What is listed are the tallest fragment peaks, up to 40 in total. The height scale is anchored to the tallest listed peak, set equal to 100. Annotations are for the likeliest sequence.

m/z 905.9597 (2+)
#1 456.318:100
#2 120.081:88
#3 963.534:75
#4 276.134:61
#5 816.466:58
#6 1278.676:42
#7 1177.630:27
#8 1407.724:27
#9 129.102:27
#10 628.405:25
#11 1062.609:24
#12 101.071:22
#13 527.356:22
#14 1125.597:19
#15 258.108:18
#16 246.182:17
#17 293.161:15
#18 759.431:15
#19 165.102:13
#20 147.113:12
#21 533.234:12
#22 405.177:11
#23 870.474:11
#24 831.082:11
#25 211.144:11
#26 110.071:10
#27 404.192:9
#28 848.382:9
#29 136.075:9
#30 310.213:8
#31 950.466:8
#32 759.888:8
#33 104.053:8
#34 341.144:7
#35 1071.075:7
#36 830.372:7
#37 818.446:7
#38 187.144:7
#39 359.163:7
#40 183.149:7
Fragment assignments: 456.32 is y4; 120.08 is imm(F); 963.53 is y9; 276.13 is b3; 816.47 is y8; 1278.68 is y12; 1177.63 is y11; 1407.72 is y13; 129.10 is y1-H2O; 628.41 is y6; 1062.61 is y10; 101.07 is a2; 527.36 is y5; 258.11 is int QE; 246.18 is y2; 147.11 is y1; 533.23 is b5; 405.18 is int FQE; 211.14 is int PI; 404.19 is b4; 848.38 is b8; 310.21 is int PIV; 104.05 is imm(M); 830.37 is b8-H2O; 183.15 is int PI-CO
Leading candidate: GAFQETDVFGMTAPIVK (confidence 99%)
Precursor error: +4.3 ppm
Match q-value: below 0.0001
Protein match: Acetolactate synthase (Amuc_1650, B2UM25)
Protein positions: 123-139
Protein's organism: Akkermansia muciniphila
Neutral mass: 1809.905 Da
Order not fixed by the main ion series: G1-F3, G10-M11, P14-I15

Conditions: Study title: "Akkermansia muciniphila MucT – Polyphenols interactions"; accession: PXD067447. Taxonomy: Akkermansia muciniphila ATCC BAA-835. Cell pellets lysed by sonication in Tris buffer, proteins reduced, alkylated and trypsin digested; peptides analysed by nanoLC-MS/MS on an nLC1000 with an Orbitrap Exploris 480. Experimental condition: strain: MucT (ATCC BAA-835); material: cells; medium: basal medium; treatment: vehicle control; time: 21 h. Protein cleavage by trypsin. The spectra come from Orbitrap Exploris 480, and fragmentation was by HCD.